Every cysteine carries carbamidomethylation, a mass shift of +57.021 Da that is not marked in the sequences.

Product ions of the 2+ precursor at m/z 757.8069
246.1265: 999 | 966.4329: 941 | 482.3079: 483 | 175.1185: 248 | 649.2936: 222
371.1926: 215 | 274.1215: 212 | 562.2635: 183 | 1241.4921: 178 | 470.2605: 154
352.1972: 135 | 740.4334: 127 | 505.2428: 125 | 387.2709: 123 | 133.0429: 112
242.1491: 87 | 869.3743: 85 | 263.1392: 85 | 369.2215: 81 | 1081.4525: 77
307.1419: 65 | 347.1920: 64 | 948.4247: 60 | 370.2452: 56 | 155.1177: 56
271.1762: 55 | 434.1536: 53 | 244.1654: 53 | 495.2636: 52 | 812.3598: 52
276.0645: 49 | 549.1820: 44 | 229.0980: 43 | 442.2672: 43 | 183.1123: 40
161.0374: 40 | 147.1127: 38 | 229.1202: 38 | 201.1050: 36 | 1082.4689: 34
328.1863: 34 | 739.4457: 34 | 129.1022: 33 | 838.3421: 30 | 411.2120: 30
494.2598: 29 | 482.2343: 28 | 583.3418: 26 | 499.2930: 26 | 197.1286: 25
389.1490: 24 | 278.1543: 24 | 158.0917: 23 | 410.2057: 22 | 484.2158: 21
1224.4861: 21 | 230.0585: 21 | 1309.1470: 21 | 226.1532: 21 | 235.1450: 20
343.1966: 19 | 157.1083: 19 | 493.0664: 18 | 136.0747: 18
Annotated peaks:
m/z 147.1127: y1 +K
m/z 307.1419: y2 +C
m/z 505.2428: y4 +PT
m/z 562.2635: y5 +G
m/z 649.2936: y6 +S
m/z 812.3598: y7 +Y
m/z 869.3743: y8 +G
m/z 966.4329: y9 +P
m/z 1081.4525: y10 +D
m/z 1241.4921: y11 +C
m/z 274.1215: b2 +CI
m/z 434.1536: b3 +C
m/z 549.1820: b4 +D
m/z 129.1022: y1-H2O
m/z 948.4247: y9-H2O
m/z 133.0429: a1
m/z 246.1265: a2
m/z 276.0645: internal CD
m/z 389.1490: internal ICD
m/z 136.0747: immonium Y
Sequence: CICDPGYSGPTCK
Confidence: 0.99
Mods: only the fixed ones; Calculated mass: 1513.6000 Da; Mass error: -0.5 ppm; Explained intensity: 55%; Cleavages seen: 10 of 12; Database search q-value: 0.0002; Neutral mass: 1513.599 Da

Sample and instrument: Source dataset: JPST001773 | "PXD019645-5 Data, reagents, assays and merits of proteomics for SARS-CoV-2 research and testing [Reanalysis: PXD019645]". The proteins had been digested by trypsin. Data were collected on Orbitrap Fusion Lumos.